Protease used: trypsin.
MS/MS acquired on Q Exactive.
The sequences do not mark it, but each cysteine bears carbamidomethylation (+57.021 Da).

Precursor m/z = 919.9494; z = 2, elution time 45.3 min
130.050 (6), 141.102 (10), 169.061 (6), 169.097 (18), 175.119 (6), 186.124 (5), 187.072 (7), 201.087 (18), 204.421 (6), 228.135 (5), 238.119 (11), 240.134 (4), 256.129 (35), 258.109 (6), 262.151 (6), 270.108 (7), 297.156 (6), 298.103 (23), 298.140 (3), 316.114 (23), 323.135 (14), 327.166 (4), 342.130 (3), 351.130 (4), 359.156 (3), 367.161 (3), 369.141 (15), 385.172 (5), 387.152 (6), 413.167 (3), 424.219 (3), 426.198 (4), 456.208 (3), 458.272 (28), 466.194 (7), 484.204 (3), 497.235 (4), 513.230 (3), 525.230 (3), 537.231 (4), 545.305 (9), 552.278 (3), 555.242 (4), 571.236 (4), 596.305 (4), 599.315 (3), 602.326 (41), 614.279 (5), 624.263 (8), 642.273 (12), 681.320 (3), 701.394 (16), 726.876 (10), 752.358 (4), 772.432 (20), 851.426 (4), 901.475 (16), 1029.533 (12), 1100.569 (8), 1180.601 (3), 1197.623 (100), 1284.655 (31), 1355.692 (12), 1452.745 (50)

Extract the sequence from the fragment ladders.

The precursor at m/z 919.9494, charge 2+, has a neutral mass of 1837.884 Da.

Series: y; read from: C-terminus; start: water plus a proton (19.018):
y1 175.119: +156.101 = R
y2 262.151: +87.032 = S
y4 458.272: +196.121 = a gap that could be P + V
y5 545.305: +87.033 = S
y6 602.326: +57.021 = G
y7 701.394: +99.068 = V
y8 772.432: +71.038 = A
y9 901.475: +129.043 = E
y10 1029.533: +128.058 = Q
y11 1100.569: +71.036 = A
y12 1197.623: +97.054 = P
y13 1284.655: +87.032 = S
y14 1355.692: +71.037 = A
y15 1452.745: +97.053 = P
Remainder from the last y ion to MH+: 386.15 = residues left unassigned

Here is the b series, read from the N-terminus and starting from a proton (1.007):
b(n) 187.072: +186.065 = a gap that could be W, or A + D, or E + G
b(n) 316.114: +129.042 = E
b(n) 387.152: +71.038 = A
b(n) 484.204: +97.052 = P
b(n) 555.242: +71.038 = A
b(n) 642.273: +87.031 = S

So far the sequence reads [186.065]EAPASPAQEAVGS[196.121]SR, with masses in place of the unread parts.

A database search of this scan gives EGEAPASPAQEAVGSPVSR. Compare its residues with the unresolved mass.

EG weighs 186.064, for the gap of 186.065.
PV weighs 196.121, for the gap of 196.121.
Its calculated mass is 1837.881 Da, and the precursor gives 1837.884.

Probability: 99%
Peak identities: 141.102: internal AP-CO | 169.061: b2-H2O | 169.097: internal AP | 175.119: y1 | 187.072: b2 | 201.087: internal EA | 228.135: internal AVG | 238.119: internal PAS-H2O | 240.134: internal APA | 256.129: internal PAS | 258.109: internal QE | 262.151: y2 | 297.156: internal PAQ | 298.103: b3-H2O | 298.140: internal EAP | 316.114: b3 | 327.166: internal APAS | 359.156: a4 | 369.141: b4-H2O | 387.152: b4 | 424.219: internal PASPA | 426.198: internal PAQE | 456.208: a5 | 458.272: y4 | 466.194: b5-H2O | 484.204: b5 | 497.235: internal PAQEA | 537.231: b6-H2O | 545.305: y5 | 552.278: internal PASPAQ | 555.242: b6 | 596.305: internal PAQEAV | 599.315: y12++ | 602.326: y6 | 614.279: a7 | 624.263: b7-H2O | 642.273: b7 | 701.394: y7 | 726.876: y15++ | 772.432: y8 | 901.475: y9 | 1029.533: y10 | 1100.569: y11 | 1180.601: y12-NH3 | 1197.623: y12 | 1284.655: y13 | 1355.692: y14 | 1452.745: y15